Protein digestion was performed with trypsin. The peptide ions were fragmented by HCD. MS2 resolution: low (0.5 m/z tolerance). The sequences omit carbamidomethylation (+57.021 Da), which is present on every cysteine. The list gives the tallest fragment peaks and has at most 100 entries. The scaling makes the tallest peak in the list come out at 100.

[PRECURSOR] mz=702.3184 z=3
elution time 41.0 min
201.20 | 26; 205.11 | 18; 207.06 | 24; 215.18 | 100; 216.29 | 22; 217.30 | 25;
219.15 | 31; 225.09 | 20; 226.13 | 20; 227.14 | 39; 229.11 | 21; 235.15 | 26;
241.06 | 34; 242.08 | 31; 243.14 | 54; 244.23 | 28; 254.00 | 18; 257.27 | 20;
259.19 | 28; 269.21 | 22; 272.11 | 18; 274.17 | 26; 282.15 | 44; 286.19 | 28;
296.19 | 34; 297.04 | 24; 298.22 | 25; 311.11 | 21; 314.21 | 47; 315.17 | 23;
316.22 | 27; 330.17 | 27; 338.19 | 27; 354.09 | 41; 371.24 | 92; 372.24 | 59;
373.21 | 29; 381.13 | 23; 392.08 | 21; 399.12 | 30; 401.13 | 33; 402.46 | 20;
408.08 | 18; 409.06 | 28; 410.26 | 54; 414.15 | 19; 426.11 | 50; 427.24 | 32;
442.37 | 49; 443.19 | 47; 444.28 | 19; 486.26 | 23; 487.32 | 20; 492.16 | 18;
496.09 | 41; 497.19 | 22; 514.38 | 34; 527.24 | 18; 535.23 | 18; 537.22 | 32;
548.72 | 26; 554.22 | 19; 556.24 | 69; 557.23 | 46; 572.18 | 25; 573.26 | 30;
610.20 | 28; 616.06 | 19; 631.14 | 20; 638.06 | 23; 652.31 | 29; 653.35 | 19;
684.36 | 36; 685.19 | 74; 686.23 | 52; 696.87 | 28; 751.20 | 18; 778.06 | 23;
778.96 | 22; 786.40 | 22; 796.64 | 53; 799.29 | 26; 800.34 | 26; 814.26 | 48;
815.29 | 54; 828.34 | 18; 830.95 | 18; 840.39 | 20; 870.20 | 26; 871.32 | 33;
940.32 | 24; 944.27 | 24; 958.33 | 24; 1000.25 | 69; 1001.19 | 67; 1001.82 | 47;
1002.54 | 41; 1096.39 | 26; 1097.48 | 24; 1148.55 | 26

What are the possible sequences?
SGHQPMLEEPEAFDQSFR (prob. 99%)

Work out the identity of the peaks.
b3 at 282.15; b4-H2O or y3-NH3 at 392.08; y3 at 409.06; b4 at 410.26; y4 at 537.22; y9(2+) at 548.72; y5 at 652.31; y6 at 799.29; y9 at 1096.39